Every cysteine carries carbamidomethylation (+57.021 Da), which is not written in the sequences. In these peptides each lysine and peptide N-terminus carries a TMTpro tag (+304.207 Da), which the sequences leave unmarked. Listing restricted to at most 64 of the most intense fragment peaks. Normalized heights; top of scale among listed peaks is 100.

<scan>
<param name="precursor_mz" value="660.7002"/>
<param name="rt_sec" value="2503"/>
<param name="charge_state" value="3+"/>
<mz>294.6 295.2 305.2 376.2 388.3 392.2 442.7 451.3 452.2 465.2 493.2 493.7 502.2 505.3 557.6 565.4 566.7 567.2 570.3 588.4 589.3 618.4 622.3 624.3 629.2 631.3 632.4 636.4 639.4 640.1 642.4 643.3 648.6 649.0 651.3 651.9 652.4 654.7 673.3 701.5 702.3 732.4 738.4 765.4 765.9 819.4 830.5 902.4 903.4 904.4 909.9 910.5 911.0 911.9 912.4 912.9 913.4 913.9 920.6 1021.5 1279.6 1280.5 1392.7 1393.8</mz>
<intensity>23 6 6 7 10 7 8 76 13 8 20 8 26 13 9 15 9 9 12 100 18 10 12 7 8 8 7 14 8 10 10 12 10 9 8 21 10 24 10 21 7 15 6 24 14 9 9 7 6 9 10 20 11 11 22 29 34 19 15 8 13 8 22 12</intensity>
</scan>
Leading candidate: AELNSTTEELHK
Probability: 99%
Competing matches: none
Modifications: only the fixed ones; Matched intensity: 51%; Bonds covered: 11 of 11; Organism: Homo sapiens; Observed mass: 1979.079 Da
Ion assignments: y2 588.4; y1 451.3; b7-18^2 502.2; b11^2 765.4; p-18^3 654.7; b10 1392.7; y3 701.5; y2 M+1 589.3; b4 732.4; b6 920.6; b9 1279.6; b2 505.3; y1 M+1 452.2; b10 M+1 1393.8; y2-18 570.3; b3 618.4; y4 830.5; b5 819.4; b9-18^2 631.3; b7 1021.5; b9 M+1 1280.5; b1 376.2; y3 M+1 702.3; b6-18 902.4; y2^2 295.2; y10^2 738.4

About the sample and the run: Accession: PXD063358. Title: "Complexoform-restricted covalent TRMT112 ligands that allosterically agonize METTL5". This sample is of Homo sapiens origin. Sample conditions: strain: Ramos; material: cells; extract: streptavidin enrichment of probe-labelled proteins (protein-directed ABPP); method: TMT multiplex, MS3, Orbitrap; multiplexed conditions: DMSO or competitors FWG-1A, FWG-1B, FWG-2A, FWG-2B (50 µM, 3 h) followed by alkyne probes FWG-3A, FWG-3B, FWG-4A, FWG-4B (10 µM, 1 h); fraction: 05. The protease used was trypsin. Fragmentation type: CID. Expect fragment mass errors of up to 0.5 m/z.